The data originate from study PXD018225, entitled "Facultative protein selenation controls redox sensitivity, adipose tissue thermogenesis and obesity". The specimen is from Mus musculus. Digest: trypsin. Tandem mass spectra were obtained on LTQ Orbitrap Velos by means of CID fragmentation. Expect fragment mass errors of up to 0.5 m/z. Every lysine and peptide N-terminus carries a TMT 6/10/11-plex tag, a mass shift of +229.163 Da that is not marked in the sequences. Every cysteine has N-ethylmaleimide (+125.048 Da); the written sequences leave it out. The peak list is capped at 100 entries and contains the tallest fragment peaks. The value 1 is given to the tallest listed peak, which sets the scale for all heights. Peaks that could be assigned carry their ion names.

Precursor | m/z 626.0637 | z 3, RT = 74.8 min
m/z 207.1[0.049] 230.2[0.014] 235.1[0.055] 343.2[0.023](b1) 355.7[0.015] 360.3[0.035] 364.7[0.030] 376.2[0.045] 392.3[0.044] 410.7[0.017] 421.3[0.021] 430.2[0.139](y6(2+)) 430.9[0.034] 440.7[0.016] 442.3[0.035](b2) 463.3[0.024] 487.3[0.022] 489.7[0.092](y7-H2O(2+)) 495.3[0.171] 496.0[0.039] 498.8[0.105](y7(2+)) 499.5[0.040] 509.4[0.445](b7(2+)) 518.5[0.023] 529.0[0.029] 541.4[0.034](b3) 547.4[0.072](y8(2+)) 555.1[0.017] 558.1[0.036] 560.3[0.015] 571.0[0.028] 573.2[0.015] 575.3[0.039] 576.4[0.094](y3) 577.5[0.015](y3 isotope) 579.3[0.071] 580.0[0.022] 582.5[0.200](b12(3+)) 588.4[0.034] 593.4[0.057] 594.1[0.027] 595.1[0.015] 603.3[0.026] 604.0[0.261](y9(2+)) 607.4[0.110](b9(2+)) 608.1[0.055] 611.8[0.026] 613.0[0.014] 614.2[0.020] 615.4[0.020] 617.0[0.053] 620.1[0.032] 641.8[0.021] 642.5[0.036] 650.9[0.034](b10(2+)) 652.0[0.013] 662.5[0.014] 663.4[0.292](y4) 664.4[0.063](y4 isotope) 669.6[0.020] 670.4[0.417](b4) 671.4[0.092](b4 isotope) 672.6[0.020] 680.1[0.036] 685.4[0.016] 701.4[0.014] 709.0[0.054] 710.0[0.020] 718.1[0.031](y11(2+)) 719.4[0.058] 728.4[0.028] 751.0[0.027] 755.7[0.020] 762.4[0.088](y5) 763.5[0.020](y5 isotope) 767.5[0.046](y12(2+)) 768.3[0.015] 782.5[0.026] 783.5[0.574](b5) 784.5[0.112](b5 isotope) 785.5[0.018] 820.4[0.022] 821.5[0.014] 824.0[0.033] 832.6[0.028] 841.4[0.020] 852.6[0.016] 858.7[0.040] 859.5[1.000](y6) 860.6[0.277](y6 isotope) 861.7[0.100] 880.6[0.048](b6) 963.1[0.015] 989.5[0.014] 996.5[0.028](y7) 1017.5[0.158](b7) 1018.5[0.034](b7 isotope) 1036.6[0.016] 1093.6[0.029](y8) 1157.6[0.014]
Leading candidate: LVVELPHPVSSKL [0.99]
Modifications: only the fixed ones
Calculated monoisotopic mass: 1875.1599 Da
Precursor error: +5.0 ppm
Backbone bonds with an ion: 11 of 12
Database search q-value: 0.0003
Protein: Prostaglandin reductase-3 (Ptgr3, Q8BGC4)